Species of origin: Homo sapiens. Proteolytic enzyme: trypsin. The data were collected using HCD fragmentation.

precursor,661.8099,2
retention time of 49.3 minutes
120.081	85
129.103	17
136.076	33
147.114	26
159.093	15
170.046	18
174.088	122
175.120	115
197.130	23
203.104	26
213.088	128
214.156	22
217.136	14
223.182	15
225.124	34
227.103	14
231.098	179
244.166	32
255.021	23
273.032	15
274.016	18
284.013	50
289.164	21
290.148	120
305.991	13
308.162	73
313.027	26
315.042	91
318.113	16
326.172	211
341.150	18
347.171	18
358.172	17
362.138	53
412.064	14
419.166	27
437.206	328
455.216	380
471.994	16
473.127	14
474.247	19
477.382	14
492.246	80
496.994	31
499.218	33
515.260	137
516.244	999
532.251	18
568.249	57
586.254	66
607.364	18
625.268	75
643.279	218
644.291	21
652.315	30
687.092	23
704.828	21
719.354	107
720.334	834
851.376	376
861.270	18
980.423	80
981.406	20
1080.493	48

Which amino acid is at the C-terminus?
Arginine, symbol R.

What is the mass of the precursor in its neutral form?
It comes to 1321.605 Da, via (m/z − 1.00728) × 2.

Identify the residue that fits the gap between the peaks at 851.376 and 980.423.
The spacing of 129.047 matches glutamate (E), whose residue mass is 129.043.

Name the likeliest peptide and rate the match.
QLTEMGFPEN[+0.9840]R (confidence 99%)

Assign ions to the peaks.
120.081 imm. F, 175.120 y1+, 203.104 int. TE-CO, 213.088 int. TE-H2O, 214.156 a2+, 225.124 b2-NH3+, 227.103 int. PE, 231.098 int. TE, 290.148 y2+, 318.113 int. EMG, 326.172 b3-NH3+, 362.138 int. TEM, 455.216 b4-NH3+, 499.218 y4-NH3+, 516.244 y4+, 586.254 b5-NH3+, 643.279 b6-NH3+, 720.334 y6+, 851.376 y7+, 980.423 y8+